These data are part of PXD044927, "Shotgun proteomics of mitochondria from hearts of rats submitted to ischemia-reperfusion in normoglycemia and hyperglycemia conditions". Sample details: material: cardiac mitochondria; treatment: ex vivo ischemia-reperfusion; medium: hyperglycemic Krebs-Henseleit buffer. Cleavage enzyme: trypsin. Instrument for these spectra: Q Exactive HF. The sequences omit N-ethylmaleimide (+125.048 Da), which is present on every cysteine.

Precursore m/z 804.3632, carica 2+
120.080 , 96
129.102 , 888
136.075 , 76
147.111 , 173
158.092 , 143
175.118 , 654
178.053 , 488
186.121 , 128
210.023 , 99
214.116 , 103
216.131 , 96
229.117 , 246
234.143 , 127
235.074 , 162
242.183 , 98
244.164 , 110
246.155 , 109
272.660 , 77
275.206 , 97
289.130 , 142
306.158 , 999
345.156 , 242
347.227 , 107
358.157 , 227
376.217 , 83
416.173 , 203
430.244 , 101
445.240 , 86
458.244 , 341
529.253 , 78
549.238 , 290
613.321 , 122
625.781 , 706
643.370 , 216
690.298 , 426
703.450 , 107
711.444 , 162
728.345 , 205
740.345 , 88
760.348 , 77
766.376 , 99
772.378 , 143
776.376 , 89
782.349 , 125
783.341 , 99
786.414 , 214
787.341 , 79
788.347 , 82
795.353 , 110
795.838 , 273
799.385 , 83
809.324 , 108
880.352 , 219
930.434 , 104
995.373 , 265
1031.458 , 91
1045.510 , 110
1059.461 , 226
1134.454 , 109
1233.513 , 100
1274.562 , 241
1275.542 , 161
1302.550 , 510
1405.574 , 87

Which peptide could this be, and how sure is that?
VEEVRDAMENEMR (near certain)

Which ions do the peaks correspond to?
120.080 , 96 unassigned
129.102 , 888 unassigned
136.075 , 76 unassigned
147.111 , 173 unassigned
158.092 , 143 y(1)-NH3
175.118 , 654 y(1)
178.053 , 488 unassigned
186.121 , 128 unassigned
210.023 , 99 unassigned
214.116 , 103 unassigned
216.131 , 96 unassigned
229.117 , 246 b(2)
234.143 , 127 unassigned
235.074 , 162 unassigned
242.183 , 98 unassigned
244.164 , 110 unassigned
246.155 , 109 unassigned
272.660 , 77 unassigned
275.206 , 97 unassigned
289.130 , 142 y(2)-NH3
306.158 , 999 y(2)
345.156 , 242 unassigned
347.227 , 107 unassigned
358.157 , 227 b(3)
376.217 , 83 unassigned
416.173 , 203 unassigned
430.244 , 101 unassigned
445.240 , 86 unassigned
458.244 , 341 unassigned
529.253 , 78 unassigned
549.238 , 290 y(4)
613.321 , 122 b(5)
625.781 , 706 y(10)++
643.370 , 216 unassigned
690.298 , 426 y(11)++
703.450 , 107 unassigned
711.444 , 162 unassigned
728.345 , 205 b(6)
740.345 , 88 unassigned
760.348 , 77 unassigned
766.376 , 99 unassigned
772.378 , 143 unassigned
776.376 , 89 unassigned
782.349 , 125 b(7)-NH3
783.341 , 99 unassigned
786.414 , 214 unassigned
787.341 , 79 unassigned
788.347 , 82 unassigned
795.353 , 110 precursor-H2O++
795.838 , 273 precursor-NH3++
799.385 , 83 b(7)
809.324 , 108 y(6)
880.352 , 219 y(7)
930.434 , 104 b(8)
995.373 , 265 y(8)
1031.458 , 91 unassigned
1045.510 , 110 unassigned
1059.461 , 226 b(9)
1134.454 , 109 y(9)-NH3
1233.513 , 100 y(10)-NH3
1274.562 , 241 a(11)
1275.542 , 161 unassigned
1302.550 , 510 b(11)
1405.574 , 87 unassigned

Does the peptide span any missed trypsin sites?
Missed cleavage count: 1; located after R5.

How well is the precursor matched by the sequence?
From the calculated m/z, 804.3612, an error of +2.4 ppm follows.

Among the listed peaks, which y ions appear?
y1, y2, y4, y6, y7, y8, y10 and y11.